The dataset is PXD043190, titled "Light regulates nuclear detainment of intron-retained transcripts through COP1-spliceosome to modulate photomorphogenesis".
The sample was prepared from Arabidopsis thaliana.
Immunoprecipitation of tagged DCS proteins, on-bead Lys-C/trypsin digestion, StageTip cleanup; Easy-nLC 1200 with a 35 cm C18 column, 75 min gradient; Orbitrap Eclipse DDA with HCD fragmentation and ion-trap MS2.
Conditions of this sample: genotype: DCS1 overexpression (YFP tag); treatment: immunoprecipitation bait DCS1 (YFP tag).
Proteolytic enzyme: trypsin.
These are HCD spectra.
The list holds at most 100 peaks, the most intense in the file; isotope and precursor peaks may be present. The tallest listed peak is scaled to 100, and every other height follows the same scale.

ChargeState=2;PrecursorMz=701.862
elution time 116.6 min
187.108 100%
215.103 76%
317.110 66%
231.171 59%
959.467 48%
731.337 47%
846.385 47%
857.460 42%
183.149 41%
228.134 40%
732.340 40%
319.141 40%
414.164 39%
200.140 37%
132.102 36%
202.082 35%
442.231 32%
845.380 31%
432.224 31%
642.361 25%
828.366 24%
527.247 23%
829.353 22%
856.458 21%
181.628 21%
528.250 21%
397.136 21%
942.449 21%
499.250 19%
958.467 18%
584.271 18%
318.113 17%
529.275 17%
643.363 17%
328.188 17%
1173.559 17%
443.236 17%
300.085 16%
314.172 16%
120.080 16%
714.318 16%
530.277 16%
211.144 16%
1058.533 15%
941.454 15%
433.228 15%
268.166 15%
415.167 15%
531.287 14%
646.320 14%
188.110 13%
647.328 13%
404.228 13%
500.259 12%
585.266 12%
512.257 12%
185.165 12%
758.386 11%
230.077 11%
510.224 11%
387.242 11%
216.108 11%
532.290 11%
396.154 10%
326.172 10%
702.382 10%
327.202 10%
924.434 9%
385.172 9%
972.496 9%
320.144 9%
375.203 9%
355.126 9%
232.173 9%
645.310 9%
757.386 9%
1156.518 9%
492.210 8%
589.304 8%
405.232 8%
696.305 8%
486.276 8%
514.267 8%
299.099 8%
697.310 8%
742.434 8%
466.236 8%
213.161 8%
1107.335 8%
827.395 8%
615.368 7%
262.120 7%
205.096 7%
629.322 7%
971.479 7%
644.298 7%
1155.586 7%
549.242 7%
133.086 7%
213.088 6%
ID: SNDPIGFNIVDVL
Confidence: 0.99
Could also be: -
Mods: none | Matched intensity: 45% | Bond coverage: 10 of 12
Peaks accounted for: 317.110 b3, 231.171 y2, 731.337 b7, 732.340 b7+i, 319.141 GFN internal, 414.164 b4, 132.102 y1, 202.082 b2, 442.231 NIVD internal, 845.380 b8, 432.224 IGFN internal, 642.361 PIGFNI internal, 527.247 b5, 397.136 b4-17, 499.250 a5, 958.467 b9, 584.271 b6, 318.113 b3+i, 529.275 PIGFN internal, 643.363 PIGFNI internal+i, 328.188 y3-18, 443.236 NIVD internal+i, 300.085 b3-17, 314.172 VDV internal, 120.080 immonium F, 714.318 b7-17, 433.228 IGFN internal+i, 268.166 PIG internal, 415.167 b4+i, 510.224 b5-17, 396.154 b4-18, 326.172 DPI internal, 327.202 NIV internal, 320.144 GFN internal+i, 375.203 FNI internal, 232.173 y2+i, 299.099 b3-18, 213.161 y2-18